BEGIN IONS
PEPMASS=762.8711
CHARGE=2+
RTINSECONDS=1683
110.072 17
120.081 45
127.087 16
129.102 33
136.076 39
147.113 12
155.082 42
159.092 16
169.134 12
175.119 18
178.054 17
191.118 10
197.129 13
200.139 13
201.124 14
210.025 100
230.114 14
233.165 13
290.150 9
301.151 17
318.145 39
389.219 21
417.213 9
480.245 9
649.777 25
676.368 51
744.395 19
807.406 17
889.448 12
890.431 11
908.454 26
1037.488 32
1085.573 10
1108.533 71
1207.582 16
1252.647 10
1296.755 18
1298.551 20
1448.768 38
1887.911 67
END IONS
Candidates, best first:
1. GPYVAETMPVEFGK (confidence 0.99)
Chemical formula: C70H105N15O21S
Matched intensity: 50%
Protein match: Glutathione Stransferase, C-terminal domain containing protein (ACA1_174170, L8HHR9)
Taxon: Acanthamoeba castellanii
Order not shown by the fragments: G1-P2, P9-V10, E11-G13
Fragment assignments: 120.08 Imm-F; 127.09 a2+; 129.10 y1-H2O+; 136.08 Imm-Y; 147.11 y1+; 155.08 b2+; 169.13 internal PV-CO; 197.13 internal PV; 290.15 a3+; 318.15 b3+; 389.22 a4+; 417.21 b4+; 480.25 y4+; 676.37 y6+; 807.41 y7+; 908.45 y8+; 1037.49 y9+; 1108.53 y10+

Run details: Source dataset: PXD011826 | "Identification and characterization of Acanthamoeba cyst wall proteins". The sample analysed here came from Acanthamoeba castellanii str. Neff. Enzyme used for proteolysis: trypsin.